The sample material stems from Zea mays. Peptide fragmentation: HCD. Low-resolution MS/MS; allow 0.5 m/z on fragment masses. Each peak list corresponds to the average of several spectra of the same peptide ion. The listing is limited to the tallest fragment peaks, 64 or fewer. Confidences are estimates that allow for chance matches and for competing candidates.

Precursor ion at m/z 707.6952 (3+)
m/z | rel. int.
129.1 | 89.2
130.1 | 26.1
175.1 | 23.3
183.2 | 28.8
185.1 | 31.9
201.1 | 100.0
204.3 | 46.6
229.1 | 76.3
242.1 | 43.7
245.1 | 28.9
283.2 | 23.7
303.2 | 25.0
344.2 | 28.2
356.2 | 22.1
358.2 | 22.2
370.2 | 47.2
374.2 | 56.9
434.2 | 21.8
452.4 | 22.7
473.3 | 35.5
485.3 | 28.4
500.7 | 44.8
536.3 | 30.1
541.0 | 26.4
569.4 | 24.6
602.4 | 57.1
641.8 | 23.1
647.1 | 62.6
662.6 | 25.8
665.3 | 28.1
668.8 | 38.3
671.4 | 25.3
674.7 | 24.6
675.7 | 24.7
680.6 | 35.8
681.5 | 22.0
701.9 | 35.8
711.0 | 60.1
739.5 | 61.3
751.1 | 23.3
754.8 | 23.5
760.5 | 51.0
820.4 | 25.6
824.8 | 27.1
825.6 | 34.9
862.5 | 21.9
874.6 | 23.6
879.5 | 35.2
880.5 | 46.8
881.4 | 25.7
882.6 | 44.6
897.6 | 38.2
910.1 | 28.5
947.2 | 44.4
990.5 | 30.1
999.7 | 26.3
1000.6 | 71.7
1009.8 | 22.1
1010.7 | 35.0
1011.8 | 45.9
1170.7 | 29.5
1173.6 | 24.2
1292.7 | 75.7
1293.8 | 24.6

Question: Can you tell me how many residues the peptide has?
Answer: It has 19 residues.

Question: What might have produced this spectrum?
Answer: VEEDEVKPDEVIHEVAVGK
Confidence in the match: almost certain, 99%

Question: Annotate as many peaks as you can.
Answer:
201.1 a2
204.3 y2
229.1 b2
303.2 y3
356.2 y4-H2O
358.2 b3
370.2 y7^2+
374.2 y4
473.3 y5 or b4
541.0 y10^2+
602.4 y6
647.1 y12^2+
701.9 parent-H2O^3+
711.0 y13^2+
739.5 y7
760.5 y14^2+ or b13^2+
824.8 b14^2+ or y15^2+
874.6 b15^2+
882.6 y16^2+
910.1 b16^2+
947.2 y17^2+
1011.8 y18^2+
1170.7 b10
1292.7 y12
1293.8 y12 iso1

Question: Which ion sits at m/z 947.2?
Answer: m/z 947.2 = y17^2+; the last 17 residues (EDEVKPDEVIHEVAVGK), charge 2+.

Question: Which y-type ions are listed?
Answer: y2, y3, y4, y6, y7, y10, y12, y13, y16, y17 and y18.

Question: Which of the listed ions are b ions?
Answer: b2, b3, b10, b15 and b16.